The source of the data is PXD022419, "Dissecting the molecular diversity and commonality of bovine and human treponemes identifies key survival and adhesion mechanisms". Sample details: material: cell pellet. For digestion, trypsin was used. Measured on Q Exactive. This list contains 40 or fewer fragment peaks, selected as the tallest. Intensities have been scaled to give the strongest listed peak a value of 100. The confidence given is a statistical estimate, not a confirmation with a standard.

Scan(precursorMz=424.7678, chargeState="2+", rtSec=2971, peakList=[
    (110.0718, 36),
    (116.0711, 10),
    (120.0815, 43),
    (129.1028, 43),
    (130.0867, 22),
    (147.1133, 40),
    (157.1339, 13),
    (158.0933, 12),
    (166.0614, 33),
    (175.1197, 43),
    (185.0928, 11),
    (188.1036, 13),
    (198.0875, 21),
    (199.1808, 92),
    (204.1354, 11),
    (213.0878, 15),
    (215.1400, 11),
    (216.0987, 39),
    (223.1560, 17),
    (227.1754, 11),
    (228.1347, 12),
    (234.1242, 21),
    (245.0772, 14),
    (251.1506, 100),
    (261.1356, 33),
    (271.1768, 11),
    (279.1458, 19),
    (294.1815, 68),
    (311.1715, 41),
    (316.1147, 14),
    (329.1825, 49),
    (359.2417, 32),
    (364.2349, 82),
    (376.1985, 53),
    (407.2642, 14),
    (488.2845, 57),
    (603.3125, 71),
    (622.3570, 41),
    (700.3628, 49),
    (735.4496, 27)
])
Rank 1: LLNTLFK
Estimated probability: 99%
Elemental formula: C41H69N9O10
Calculated monoisotopic mass: 847.5167 Da
Mass error: +5.1 ppm
Explained intensity: 37%
Neutral mass: 847.521 Da
Order not fixed by the main ion series: N3-T4
Peak labels:
imm F 120.0815
y1-H2O 129.1028
y1-NH3 130.0867
y1 147.1133
a2 199.1808
b2 227.1754
y2 294.1815
int. LNT-H2O 311.1715
int. LNT 329.1825
y3 407.2642
y5 622.3570
y6 735.4496
Likely also present: IHIPLPDEAIR [z=3] - y1 175.1197, b2 251.1506, y3 359.2417, b3 364.2349, y4 488.2845, y5 603.3125, y6 700.3628